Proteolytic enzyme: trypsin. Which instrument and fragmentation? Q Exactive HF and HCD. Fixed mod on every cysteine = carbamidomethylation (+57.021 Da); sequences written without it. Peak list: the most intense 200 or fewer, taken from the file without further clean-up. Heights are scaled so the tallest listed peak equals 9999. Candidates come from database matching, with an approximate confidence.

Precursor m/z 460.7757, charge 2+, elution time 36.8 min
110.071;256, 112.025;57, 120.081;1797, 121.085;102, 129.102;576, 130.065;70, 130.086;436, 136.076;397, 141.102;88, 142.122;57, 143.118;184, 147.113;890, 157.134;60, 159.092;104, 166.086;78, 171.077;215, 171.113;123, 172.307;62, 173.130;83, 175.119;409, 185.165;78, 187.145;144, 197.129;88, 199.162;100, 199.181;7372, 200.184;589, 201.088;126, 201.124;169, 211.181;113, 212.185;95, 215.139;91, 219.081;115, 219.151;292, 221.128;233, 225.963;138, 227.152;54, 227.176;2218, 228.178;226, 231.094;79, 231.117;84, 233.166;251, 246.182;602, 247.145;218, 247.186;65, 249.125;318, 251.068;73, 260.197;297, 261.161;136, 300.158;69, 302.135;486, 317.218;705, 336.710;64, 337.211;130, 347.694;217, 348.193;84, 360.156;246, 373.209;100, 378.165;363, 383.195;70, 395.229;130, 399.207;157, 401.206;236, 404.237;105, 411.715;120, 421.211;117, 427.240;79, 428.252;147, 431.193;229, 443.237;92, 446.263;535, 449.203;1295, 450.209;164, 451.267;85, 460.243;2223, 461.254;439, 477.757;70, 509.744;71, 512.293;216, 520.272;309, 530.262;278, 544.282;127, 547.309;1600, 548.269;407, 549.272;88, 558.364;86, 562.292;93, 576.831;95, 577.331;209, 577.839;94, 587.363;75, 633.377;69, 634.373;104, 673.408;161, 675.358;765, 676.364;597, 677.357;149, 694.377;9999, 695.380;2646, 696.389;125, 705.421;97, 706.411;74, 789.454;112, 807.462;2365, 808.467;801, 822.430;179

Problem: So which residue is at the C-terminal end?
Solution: It is lysine (K).

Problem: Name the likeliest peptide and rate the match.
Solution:
* LLFTEAVK	99%

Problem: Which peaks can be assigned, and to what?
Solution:
ion	m/z
y1	147.11
y2	246.18
y3	317.22
y4	446.26
y5	547.31
y6	694.38
y6^2+	347.69
y7	807.46
y7^2+	404.24
b2	227.18
y1-18	129.10
y1-17	130.09
y4-18	428.25
y6-17	677.36
y7-18	789.45
y7-18^2+	395.23
a2	199.18
AV-28 internal	143.12
AV internal	171.11
EA internal	201.09
FT-28 internal	221.13
LF-28 internal	233.17
FT internal	249.13
LF internal	261.16
EAV internal	300.16
TEA internal	302.14
FTE-18 internal	360.16
FTE internal	378.17
TEAV internal	401.21
FTEA internal	449.20
immonium F	120.08
immonium F M+1	121.09
a2 M+1	200.18
b2 M+1	228.18
y2 M+1	247.19
y6^2+ M+1	348.19
FTEA internal M+1	450.21
y6 M+1	695.38
y6 M+2	696.39
y7 M+1	808.47